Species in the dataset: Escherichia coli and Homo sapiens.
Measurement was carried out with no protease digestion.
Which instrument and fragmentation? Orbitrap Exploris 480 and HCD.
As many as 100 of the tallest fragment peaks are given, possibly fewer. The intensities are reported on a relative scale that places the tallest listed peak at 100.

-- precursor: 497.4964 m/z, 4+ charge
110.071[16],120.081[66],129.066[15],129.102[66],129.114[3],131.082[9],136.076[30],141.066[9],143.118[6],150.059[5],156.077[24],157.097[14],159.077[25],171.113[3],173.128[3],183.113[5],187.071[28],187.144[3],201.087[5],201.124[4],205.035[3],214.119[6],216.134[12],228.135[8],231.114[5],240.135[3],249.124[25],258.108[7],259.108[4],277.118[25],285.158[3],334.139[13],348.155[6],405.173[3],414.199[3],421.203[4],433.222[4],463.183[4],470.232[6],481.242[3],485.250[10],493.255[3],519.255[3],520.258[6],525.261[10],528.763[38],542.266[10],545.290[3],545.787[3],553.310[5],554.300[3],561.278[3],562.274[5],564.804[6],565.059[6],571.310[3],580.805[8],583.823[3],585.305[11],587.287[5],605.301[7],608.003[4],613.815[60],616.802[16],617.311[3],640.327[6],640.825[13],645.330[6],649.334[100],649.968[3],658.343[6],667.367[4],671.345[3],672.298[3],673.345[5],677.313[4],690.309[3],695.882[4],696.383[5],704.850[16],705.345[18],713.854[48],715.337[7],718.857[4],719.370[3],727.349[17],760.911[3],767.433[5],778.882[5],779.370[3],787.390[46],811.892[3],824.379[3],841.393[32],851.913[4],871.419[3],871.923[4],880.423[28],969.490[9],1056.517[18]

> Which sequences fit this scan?
- AGVGEFEAGISKNGQTREH	0.99

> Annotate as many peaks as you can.
649.334 (y12²⁺) | 120.081 (Imm-F) | 129.102 (GV-CO internal) | 613.815 (y11²⁺) | 713.854 (y13²⁺) | 787.390 (y14²⁺) | 528.763 (y9²⁺) | 841.393 (y7) | 880.423 (y16²⁺) | 187.071 (GE internal) | 277.118 (EF internal) | 159.077 (GE-CO internal) | 249.124 (EF-CO internal) | 156.077 (y1) | 1056.517 (y9) | 705.345 (y13-NH3²⁺) | 727.349 (y6) | 110.071 (Imm-H) | 704.850 (y13-H2O²⁺) | 129.066 (b2) | 157.097 (GV internal) | 640.825 (y12-NH3²⁺) | 334.139 (GEF internal) | 216.134 (SK internal) | 585.305 (y10²⁺) | 525.261 (y14³⁺) | 542.266 (y4) | 485.250 (y8²⁺) | 969.490 (y8) | 228.135 (b3) | 605.301 (y11-NH3²⁺) | 258.108 (EAG internal) | 143.118 (GI-CO internal) | 640.327 (y12-H2O²⁺) | 214.119 (GVG internal) | 348.155 (FEA internal) | 201.087 (EA internal) | 587.287 (y16³⁺) | 778.882 (y14-NH3²⁺) | 183.113 (IS-H2O internal) | 871.923 (y16-H2O²⁺ iso1) | 433.222 (y12³⁺) | 201.124 (IS internal) | 421.203 (y7²⁺) | 463.183 (GEFE internal) | 259.108 (EF-H2O internal) | 285.158 (b4) | 414.199 (b5) | 171.113 (GI internal) | 173.128 (IS-CO internal) | 871.419 (y16-H2O²⁺) | 672.298 (b7-H2O) | 129.114 (Imm-R) | 690.309 (b7)

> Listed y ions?
y1, y4, y6, y7, y8, y9, y10, y11, y12, y13, y14 and y16.

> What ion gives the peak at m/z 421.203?
The m/z 421.203 peak is y7²⁺, meaning the last 7 residues (NGQTREH), charge 2+.